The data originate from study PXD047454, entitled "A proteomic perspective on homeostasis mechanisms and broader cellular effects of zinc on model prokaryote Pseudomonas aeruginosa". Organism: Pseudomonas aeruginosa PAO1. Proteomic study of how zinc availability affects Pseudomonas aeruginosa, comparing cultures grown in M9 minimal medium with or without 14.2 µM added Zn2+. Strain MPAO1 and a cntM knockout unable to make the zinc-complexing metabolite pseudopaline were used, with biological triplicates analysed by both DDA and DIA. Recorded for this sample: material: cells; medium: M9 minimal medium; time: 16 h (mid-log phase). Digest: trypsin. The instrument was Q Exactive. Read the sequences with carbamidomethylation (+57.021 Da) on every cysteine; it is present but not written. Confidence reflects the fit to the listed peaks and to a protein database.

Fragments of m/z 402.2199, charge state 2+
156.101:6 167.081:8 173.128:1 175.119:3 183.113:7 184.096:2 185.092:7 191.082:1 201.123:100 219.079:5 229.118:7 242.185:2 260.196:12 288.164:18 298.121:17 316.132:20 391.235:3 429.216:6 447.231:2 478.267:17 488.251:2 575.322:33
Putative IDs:
1. DLPSMLK (prob. 98%)
Mods: none | Chemical formula: C35H62N8O11S | Bond coverage: 4 of 6 | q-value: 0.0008 | Protein: Long-chain-fatty-acid--CoA ligase (fadD1, Q9HYU4) | Organism: Pseudomonas aeruginosa | Measured neutral mass: 802.425 Da | Order taken from the database: D1-L2, L6-K7
Assignments:
ion	m/z
internal-PS-H2O	167.081
internal-PS	185.092
a2	201.123
internal-SM	219.079
b2	229.118
y2-H2O	242.185
y2	260.196
y5++	288.164
internal-PSM-H2O	298.121
internal-PSM	316.132
y3	391.235
internal-LPSM	429.216
y4	478.267
y5	575.322